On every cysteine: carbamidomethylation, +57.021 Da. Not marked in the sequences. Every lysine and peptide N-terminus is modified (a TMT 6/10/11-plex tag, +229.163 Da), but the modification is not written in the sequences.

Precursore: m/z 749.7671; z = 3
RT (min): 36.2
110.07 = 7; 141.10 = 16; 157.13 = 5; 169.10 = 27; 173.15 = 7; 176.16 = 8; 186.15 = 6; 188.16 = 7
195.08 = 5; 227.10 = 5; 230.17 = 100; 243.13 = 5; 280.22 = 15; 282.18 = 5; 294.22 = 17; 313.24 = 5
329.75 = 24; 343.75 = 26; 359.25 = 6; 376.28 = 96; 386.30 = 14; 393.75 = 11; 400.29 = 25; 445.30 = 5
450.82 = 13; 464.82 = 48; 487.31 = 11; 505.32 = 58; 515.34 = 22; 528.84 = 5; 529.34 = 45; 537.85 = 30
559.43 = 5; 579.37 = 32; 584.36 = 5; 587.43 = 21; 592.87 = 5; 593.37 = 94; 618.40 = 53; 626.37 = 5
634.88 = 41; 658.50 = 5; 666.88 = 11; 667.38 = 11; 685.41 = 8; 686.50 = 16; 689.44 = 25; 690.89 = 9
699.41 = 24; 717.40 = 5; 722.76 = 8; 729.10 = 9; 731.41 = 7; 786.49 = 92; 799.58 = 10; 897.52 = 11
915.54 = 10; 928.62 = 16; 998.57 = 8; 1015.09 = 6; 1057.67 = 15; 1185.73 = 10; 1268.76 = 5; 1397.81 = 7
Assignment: KVIEEQM[Oxidation]EPALEK [very strong]
Modifications: oxidation on M7
Intensity explained: 74%
Bonds covered: 12 of 12
Measured neutral mass: 2246.279 Da
Order not fixed by the main ion series: none
Peaks accounted for: y1 at 376.28, y2 at 505.32, y3 at 618.40, y4 at 689.44, y5 at 786.49, y5++ at 393.75, y6 at 915.54, b1 at 587.43, b1++ at 294.22, b2 at 686.50, b2++ at 343.75, b3 at 799.58, b3++ at 400.29, b4 at 928.62, b4++ at 464.82, b5 at 1057.67, b5++ at 529.34, b6 at 1185.73, b6++ at 593.37, b7++ at 666.88, b8++ at 731.41, y1-NH3 at 359.25, y2-H2O at 487.31, y6-H2O at 897.52, y7-CH4SO at 998.57, b6-H2O++ at 584.36, b7-CH4SO at 1268.76, b8-CH4SO at 1397.81, a1 at 559.43, a2 at 658.50, internal PA-CO at 141.10, internal PA at 169.10, internal EP at 227.10, internal IE at 243.13, internal PAL at 282.18, whole tag at 230.17, b7++ isotope at 667.38

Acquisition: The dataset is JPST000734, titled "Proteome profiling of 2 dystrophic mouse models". organism=Mus musculus. Sample conditions: strain: C57BL/6 background; material: tibialis anterior muscle; health: mixed: healthy and Duchenne muscular dystrophy models; multiplexed genotypes: wild type, mdx, mdx52 (3 mice each); fraction: IEF fraction 55. Enzyme used for proteolysis: trypsin. Recorded with HCD fragmentation (instrument: Q Exactive).